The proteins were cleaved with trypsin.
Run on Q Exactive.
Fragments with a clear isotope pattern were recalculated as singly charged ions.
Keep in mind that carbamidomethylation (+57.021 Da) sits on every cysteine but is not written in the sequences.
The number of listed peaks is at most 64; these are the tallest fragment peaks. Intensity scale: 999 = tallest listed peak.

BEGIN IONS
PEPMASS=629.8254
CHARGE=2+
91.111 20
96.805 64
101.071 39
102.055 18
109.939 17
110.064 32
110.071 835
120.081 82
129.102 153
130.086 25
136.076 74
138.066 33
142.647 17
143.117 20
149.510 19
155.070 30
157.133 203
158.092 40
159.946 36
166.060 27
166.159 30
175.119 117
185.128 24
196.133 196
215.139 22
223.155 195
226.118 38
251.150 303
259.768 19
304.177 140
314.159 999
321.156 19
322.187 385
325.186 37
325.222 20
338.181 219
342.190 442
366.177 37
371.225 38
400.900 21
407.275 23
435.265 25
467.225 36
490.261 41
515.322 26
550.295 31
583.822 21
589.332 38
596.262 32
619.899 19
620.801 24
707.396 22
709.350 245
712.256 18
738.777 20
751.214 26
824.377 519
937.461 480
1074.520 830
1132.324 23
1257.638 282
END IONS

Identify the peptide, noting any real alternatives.
#1 AIHLDLEEYR (near certain, 99%)

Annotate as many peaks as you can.
110.071	imm. H
1074.520	y8
824.377	y6
937.461	y7
322.187	b3
251.150	internal IH
709.350	y5
338.181	y2
157.133	a2
223.155	internal IH-CO
304.177	b3-H2O
175.119	y1
136.076	imm. Y
158.092	y1-NH3
366.177	internal HLD
467.225	y3
596.262	y4
550.295	b5
185.128	b2
321.156	y2-NH3
102.055	imm. E

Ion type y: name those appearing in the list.
y1, y2, y3, y4, y5, y6, y7 and y8.

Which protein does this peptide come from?
Beta-Ala-His dipeptidase (CNDP1, Q96KN2), residues 312 to 321.

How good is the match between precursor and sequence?
Calc. m/z 629.8250, error +0.7 ppm.